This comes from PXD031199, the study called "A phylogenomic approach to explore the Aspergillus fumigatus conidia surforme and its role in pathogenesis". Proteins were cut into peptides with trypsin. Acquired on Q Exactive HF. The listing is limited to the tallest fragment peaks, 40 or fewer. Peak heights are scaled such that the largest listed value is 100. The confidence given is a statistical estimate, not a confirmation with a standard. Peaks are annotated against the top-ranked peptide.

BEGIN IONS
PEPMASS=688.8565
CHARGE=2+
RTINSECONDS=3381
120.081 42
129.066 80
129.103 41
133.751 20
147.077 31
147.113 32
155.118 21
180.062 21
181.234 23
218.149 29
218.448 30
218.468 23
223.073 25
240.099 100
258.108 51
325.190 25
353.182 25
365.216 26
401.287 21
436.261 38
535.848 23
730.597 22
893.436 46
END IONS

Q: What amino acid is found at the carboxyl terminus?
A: Lysine, written K.

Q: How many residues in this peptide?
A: The peptide has 12 residues.

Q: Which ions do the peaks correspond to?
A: 120.081 imm F, 129.103 y1-18, 147.113 y1, 218.149 y2, 240.099 b2-18, 258.108 b2, 353.182 b3-18, 365.216 y3, 436.261 y4, 893.436 y8

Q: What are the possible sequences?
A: EQLLNDVEAFAK (prob. 99%)